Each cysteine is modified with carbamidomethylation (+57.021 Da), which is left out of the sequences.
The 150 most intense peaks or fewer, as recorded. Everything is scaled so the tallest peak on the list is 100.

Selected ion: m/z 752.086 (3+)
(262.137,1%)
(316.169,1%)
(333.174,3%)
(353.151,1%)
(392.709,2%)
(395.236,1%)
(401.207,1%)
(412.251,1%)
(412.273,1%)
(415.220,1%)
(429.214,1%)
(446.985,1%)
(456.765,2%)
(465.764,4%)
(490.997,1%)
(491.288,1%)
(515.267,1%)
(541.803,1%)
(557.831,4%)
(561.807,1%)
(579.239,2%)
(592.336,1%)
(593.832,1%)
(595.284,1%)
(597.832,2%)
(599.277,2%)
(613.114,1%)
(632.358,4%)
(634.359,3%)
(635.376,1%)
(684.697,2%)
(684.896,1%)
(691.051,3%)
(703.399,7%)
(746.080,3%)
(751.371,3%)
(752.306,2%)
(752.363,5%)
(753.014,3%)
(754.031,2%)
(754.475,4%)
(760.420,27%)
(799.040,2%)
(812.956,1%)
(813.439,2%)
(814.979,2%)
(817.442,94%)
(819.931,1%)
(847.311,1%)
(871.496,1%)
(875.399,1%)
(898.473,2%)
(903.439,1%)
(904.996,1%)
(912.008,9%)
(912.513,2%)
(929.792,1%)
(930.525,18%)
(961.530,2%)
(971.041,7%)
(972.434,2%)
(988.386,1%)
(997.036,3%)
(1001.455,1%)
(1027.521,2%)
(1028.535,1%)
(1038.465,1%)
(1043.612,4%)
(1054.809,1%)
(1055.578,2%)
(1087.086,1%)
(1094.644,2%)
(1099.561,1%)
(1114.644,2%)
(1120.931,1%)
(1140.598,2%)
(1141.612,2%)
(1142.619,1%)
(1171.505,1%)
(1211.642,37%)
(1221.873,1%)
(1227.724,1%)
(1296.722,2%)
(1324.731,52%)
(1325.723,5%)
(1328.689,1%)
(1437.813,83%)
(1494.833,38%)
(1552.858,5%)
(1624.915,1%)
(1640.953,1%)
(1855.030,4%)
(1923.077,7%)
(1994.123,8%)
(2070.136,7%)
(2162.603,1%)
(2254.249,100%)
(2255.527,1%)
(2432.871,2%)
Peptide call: ALESPERPFLAILGGAK(lac)VADK
Confidence: 90%
Next best: -
Matched intensity: 83%
Backbone bonds with an ion: 14 of 20
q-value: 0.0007
Protein match: Phosphoglycerate kinase 1 (Pgk1, P09411)
Protein positions: 200-220
Species: Mus musculus
Residues the ladder does not order: A1-L2, P5-F9, D20-K21
Ions assigned:
- 2254.249: p
- 817.442: y8
- 1437.813: b13
- 1324.731: b12
- 1494.833: b14
- 1211.642: b11
- 760.420: y7
- 930.525: y9
- 912.008: b17++
- 2070.136: y19
- 971.041: y18++
- 1923.077: y18-H2O
- 703.399: y6
- 1325.723: b12 M+1
- 465.764: y9++
- 632.358: y5
- 557.831: y11++
- 1043.612: y10
- 333.174: y3
- 746.080: p-H2O+++
- 961.530: b18++
- 456.765: y9-H2O++
- 1114.644: y11
- 912.513: b17++ M+1
- 1027.521: b9
- 1140.598: b10
- 401.207: b4
- 262.137: y2
- 561.807: b10-H2O++
- 1227.724: y12
- 415.220: y4-NH3

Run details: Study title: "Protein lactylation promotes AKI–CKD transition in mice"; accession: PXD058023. Taxon: Mus musculus. Sample details: material: kidney. Peptides were generated by digestion with trypsin. The instrument was timsTOF Pro. These are deconvoluted peaks, so an ion of higher charge, the precursor included, can appear at its 1+ m/z.